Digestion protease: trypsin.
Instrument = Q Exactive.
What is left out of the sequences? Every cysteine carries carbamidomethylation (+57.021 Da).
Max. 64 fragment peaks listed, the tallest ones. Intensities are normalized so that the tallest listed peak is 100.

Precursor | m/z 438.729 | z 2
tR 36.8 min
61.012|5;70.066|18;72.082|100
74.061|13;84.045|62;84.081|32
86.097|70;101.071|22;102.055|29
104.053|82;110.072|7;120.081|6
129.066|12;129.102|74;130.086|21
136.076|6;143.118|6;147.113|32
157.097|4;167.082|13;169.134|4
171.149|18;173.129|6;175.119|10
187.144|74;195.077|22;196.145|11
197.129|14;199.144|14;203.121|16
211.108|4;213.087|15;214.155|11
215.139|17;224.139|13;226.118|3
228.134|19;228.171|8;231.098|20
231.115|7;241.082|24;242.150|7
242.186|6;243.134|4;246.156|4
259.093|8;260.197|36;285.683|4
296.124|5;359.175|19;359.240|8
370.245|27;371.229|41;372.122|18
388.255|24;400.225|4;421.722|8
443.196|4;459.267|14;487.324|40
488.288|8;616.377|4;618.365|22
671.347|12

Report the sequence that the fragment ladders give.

For precursor m/z 438.729 and charge 2+: neutral mass 875.443 Da.

The y-ion series, read from the C-terminus, with a start of 19.018 (water plus a proton):
y1 147.113: +128.095 = K
y2 260.197: +113.084 = L/I
y3 388.255: +128.058 = Q
y4 487.324: +99.069 = V
y5 618.365: +131.041 = M
Whole peptide (MH+) minus the last y ion: 258.09 = possibly E + E

Sequence with mass gaps: [258.09]MVQLK. L stands for leucine or isoleucine, which have the same mass.

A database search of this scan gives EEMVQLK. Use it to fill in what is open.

EE weighs 258.085, for the gap of 258.09.
The peptide's calculated mass is 875.442 Da.

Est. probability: 0.99
Ion assignments:
72.082,immonium V
104.053,immonium M
129.102,y1-H2O
86.097,immonium L/I
84.045,immonium E-H2O
371.229,y3-NH3
487.324,y4
260.197,y2
147.113,y1
84.081,immonium K-NH3
102.055,a1
370.245,y3-H2O
388.255,y3
241.082,b2-H2O
101.071,immonium Q
618.365,y5
130.086,y1-NH3
231.098,a2
359.175,int. MVQ
228.134,int. VQ
372.122,b3-H2O
203.121,int. MV-CO
214.155,int. QL-CO
259.093,b2
242.150,int. QL
231.115,int. MV
242.186,y2-H2O